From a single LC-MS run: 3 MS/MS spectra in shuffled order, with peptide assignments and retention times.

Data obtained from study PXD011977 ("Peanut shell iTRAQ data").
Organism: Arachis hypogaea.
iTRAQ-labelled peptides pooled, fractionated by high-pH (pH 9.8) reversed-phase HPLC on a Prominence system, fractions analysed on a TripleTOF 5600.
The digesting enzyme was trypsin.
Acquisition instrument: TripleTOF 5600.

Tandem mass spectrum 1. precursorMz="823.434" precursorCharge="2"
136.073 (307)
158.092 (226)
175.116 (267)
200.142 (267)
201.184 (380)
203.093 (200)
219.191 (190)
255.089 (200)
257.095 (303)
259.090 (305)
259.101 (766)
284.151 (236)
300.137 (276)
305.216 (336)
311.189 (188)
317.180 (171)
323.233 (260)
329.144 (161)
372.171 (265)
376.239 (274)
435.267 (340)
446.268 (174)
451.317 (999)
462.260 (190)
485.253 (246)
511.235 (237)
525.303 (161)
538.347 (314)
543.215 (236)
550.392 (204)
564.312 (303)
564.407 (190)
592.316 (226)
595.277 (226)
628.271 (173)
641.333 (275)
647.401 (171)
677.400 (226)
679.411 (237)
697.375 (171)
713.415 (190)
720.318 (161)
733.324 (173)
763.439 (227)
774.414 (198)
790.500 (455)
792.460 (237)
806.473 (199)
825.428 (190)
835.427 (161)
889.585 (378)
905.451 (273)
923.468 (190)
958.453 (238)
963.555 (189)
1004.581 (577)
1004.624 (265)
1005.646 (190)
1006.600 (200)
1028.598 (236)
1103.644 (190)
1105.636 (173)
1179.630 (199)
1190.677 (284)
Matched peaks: [(1004.581, "y8"), (435.267, "y3"), (564.312, "y4"), (1190.677, "y10"), (175.116, "y1"), (543.215, "b5"), (158.092, "y1-NH3"), (677.400, "y5"), (1103.644, "y9")]
Best match: [Acetyl]-SDPNSVDVILEFLR, probability 0.99
tR = 62.1 min

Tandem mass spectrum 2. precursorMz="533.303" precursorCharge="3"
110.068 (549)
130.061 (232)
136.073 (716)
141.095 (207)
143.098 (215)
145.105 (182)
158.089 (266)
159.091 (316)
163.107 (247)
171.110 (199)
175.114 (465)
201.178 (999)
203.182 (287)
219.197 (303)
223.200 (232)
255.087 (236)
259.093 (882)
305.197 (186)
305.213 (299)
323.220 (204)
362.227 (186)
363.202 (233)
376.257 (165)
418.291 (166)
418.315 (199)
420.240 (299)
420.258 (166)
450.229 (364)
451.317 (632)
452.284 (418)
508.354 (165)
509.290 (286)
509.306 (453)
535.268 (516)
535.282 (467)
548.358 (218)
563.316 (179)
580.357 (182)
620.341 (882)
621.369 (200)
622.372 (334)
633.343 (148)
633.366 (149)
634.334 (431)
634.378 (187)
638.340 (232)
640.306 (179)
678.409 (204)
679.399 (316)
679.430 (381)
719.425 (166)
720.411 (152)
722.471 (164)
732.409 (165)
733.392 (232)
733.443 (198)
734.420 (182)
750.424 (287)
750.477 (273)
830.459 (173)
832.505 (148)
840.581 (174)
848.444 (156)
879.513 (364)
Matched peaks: [(620.341, "y6"), (509.306, "b2"), (452.284, "b1"), (450.229, "y4"), (679.399, "b4"), (305.213, "intact tag"), (158.089, "y1-NH3"), (363.202, "y3"), (563.316, "y5"), (848.444, "y8")]
Best match: [iTRAQ8plex]-FGLGAEVGISTSR, probability 0.99
tR = 31.6 min

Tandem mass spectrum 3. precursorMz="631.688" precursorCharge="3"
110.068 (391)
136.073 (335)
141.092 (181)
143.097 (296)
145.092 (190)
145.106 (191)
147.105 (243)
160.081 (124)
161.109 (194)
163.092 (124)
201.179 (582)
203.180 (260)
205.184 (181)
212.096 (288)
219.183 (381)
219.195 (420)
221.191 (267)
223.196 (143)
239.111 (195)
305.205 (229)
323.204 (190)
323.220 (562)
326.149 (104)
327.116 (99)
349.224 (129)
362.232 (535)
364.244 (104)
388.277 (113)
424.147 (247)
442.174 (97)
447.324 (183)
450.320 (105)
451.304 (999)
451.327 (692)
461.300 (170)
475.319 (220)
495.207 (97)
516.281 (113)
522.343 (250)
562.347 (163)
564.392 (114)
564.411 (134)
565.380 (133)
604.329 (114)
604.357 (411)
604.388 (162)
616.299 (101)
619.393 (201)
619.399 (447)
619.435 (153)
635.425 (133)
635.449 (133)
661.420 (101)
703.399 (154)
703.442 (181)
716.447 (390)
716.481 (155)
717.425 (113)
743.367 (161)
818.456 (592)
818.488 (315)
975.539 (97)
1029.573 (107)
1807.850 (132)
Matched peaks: [(451.327, "y1"), (818.456, "b5"), (362.232, "b1"), (604.357, "b3"), (475.319, "b2"), (447.324, "a2"), (703.442, "b4"), (564.411, "y2"), (635.449, "y3"), (1029.573, "b7"), (326.149, "int(PNN)")]
Best match: [iTRAQ8plex]-GLEVDPNNDALK[iTRAQ8plex], probability 0.99
tR = 16.2 min